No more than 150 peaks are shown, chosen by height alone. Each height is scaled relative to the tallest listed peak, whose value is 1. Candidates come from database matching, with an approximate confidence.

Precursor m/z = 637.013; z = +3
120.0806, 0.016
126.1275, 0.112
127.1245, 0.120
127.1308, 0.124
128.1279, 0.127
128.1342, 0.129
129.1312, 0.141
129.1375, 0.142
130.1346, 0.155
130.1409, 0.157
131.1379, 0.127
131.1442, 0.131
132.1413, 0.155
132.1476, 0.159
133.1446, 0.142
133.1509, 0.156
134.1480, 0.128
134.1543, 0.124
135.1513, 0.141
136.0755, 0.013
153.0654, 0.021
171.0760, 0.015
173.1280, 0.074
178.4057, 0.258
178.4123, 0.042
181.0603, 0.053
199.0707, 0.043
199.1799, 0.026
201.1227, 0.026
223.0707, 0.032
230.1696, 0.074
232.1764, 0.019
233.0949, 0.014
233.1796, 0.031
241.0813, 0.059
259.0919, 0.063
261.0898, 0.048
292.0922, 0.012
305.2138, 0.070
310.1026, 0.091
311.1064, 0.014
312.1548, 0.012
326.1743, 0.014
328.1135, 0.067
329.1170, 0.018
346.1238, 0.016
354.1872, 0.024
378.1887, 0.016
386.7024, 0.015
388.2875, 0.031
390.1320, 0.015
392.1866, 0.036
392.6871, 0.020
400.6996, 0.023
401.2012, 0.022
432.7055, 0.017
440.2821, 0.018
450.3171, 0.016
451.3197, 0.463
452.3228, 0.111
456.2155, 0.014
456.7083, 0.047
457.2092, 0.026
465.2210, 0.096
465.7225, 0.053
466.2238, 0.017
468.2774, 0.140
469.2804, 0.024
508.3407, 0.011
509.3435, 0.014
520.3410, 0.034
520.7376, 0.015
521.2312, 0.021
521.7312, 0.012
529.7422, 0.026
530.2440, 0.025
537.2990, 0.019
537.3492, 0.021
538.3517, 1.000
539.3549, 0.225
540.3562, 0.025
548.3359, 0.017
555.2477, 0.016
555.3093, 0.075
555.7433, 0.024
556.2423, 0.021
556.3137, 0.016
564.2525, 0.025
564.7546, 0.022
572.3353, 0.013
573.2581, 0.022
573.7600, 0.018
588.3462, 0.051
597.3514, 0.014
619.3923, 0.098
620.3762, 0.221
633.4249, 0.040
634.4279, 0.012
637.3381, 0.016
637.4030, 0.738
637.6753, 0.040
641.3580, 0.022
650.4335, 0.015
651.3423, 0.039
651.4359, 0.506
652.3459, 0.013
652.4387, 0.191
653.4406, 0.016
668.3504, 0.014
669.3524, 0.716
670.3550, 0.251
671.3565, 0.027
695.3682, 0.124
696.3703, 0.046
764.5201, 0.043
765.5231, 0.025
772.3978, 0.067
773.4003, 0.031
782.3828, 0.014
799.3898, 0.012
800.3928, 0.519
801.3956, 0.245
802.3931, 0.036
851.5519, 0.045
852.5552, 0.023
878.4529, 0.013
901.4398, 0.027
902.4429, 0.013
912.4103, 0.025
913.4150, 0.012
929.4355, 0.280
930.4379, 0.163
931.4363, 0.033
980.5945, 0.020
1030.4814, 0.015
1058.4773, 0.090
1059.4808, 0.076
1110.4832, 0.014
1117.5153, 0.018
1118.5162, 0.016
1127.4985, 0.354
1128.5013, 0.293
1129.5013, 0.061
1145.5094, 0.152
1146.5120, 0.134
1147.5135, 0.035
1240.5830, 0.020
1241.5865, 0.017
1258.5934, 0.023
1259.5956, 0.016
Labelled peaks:
mz,ion
126.13,tag reporter
127.12,tag reporter
127.13,tag reporter
128.13,tag reporter
128.13,tag reporter
129.13,tag reporter
129.14,tag reporter
130.13,tag reporter
130.14,tag reporter
131.14,tag reporter
131.14,tag reporter
132.14,tag reporter
132.15,tag reporter
133.14,tag reporter
133.15,tag reporter
134.15,tag reporter
134.15,tag reporter
135.15,tag reporter
136.08,Y immonium
173.13,internal-SL-CO
201.12,internal-SL
233.09,internal-ME-CO
241.08,internal-EE-H2O
259.09,internal-EE
261.09,internal-ME
305.21,tag ion
328.11,internal-EES-H2O
329.12,internal-EES-H2O M+1
346.12,internal-EES
390.13,internal-MEE
440.28,a1+
451.32,y1+
452.32,y1+ M+1
468.28,b1+
469.28,b1+ M+1
520.34,y2-H2O+
537.30,b2-H2O+
538.35,y2+
539.35,y2+ M+1
540.36,y2+ M+2
555.31,b2+
556.31,b2+ M+1
633.42,y3-H2O+
634.43,y3-H2O+ M+1
641.36,a3+
651.34,b3-H2O+
651.44,y3+
652.35,b3-H2O+ M+1
652.44,y3+ M+1
653.44,y3+ M+2
669.35,b3+
670.36,b3+ M+1
671.36,b3+ M+2
764.52,y4+
765.52,y4+ M+1
772.40,a4+
773.40,a4+ M+1
782.38,b4-H2O+
800.39,b4+
801.40,b4+ M+1
802.39,b4+ M+2
851.55,y5+
852.56,y5+ M+1
901.44,a5+
902.44,a5+ M+1
912.41,b5-NH3+
913.42,b5-NH3+ M+1
929.44,b5+
930.44,b5+ M+1
931.44,b5+ M+2
980.59,y6+
1030.48,a6+
1058.48,b6+
1059.48,b6+ M+1
1117.52,a7+
1118.52,a7+ M+1
1127.50,b7-H2O+
1128.50,b7-H2O+ M+1
1129.50,b7-H2O+ M+2
1145.51,b7+
1146.51,b7+ M+1
1147.51,b7+ M+2
1240.58,b8-H2O+
1241.59,b8-H2O+ M+1
1258.59,b8+
1259.60,b8+ M+1
Best candidate: [+304.2071]-YSNMEESLLSK[+304.2071]
Match probability: 99%
Modified residues: a TMTpro tag on the N-terminus and a TMTpro tag on K11
Molecular formula: C71[13C]14H139N15[15N]4O27S
Matched intensity: 77%
Cleavages seen: 10 of 10
Protein match: Phosphatidylinositol 4-kinase alpha (PI4KA, P42356)
Position in protein: 197-207
Observed mass: 1908.017 Da

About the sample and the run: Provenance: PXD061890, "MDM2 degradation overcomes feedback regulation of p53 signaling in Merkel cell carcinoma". This sample is of Homo sapiens origin. Digestion: trypsin. Acquisition details: instrument Orbitrap Fusion Lumos, fragmentation HCD.